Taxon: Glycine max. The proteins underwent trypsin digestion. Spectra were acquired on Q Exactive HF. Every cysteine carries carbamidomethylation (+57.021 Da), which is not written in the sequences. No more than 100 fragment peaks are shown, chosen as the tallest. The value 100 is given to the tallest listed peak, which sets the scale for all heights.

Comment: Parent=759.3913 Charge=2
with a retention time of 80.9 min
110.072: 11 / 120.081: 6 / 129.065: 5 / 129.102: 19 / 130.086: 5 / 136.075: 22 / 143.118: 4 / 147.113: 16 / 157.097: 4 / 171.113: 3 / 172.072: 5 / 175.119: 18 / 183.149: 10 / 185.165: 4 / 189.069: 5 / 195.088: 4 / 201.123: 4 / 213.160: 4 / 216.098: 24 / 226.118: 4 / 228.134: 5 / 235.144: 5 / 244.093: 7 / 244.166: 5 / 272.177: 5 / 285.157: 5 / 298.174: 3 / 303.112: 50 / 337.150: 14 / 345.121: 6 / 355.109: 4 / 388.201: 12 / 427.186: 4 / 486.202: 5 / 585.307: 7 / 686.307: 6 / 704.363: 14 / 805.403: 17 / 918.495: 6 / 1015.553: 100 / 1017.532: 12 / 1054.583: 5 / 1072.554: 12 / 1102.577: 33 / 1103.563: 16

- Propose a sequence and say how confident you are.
  MGNLSPLTGSSGQIR (99%)

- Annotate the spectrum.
  172.072 (internal GN); 175.119 (y1); 189.069 (b2); 201.123 (internal LS); 228.134 (internal NL); 285.157 (internal GNL); 298.174 (internal LSP); 303.112 (b3); 486.202 (b5-NH3); 704.363 (y7); 805.403 (y8); 918.495 (y9); 1015.553 (y10); 1102.577 (y11)

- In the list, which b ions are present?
  b2 and b3.

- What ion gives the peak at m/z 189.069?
  The annotation at m/z 189.069 is b2, which stands for the first 2 residues (MG), charge 1+.